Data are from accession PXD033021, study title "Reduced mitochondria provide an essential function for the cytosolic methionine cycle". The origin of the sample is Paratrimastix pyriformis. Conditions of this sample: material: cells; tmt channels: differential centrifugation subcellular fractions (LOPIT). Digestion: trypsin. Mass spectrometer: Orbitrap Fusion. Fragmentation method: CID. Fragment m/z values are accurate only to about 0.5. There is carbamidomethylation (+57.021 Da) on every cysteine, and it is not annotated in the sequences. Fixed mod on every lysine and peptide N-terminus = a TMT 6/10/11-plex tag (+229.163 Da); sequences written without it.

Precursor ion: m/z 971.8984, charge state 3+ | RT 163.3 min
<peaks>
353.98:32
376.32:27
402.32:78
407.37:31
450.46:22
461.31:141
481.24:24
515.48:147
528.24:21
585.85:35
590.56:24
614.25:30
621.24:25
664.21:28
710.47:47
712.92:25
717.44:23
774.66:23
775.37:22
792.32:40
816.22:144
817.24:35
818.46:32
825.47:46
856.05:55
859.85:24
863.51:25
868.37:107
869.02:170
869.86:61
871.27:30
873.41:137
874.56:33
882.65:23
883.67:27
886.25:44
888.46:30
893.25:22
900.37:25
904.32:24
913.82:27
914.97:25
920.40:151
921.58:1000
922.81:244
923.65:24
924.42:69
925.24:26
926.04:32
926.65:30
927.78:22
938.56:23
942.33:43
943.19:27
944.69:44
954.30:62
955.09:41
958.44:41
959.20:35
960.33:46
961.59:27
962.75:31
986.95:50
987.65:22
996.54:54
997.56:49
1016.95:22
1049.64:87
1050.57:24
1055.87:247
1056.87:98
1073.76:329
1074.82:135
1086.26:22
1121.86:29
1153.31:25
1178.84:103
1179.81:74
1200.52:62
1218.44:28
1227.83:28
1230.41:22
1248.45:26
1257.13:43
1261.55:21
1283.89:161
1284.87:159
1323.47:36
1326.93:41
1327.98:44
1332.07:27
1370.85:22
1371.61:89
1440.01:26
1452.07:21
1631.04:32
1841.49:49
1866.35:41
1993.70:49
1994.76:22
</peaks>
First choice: WVASTVSIPLPAANVEQPPLVIQVR
Probability: 99%
Molecular formula: C132[13C]4H222N33[15N]O36
Calculated monoisotopic mass: 2912.6691 Da
Mass error: +1.5 ppm
Bond coverage: 8 of 24
Protein match: Uncharacterized protein (PAPYR_5932, A0ABQ8UHV0)
Measured neutral mass: 2912.673 Da
Matched peaks: y_3+ = 402.32, y_8++ = 461.31, y_9+ = 1049.64, y_10+ = 1178.84, y_15+ = 1631.04, y_15++ = 816.22, b_5+ = 774.66, b_8+ = 1073.76, b_10+ = 1283.89, b_12+ = 1452.07, b_15++ = 868.37, b_8-H2O+ = 1055.87, y_4+ or b_2+ = 515.48, y_9+ M+1 = 1050.57, b_8-H2O+ M+1 = 1056.87, b_8+ M+1 = 1074.82, y_10+ M+1 = 1179.81, b_10+ M+1 = 1284.87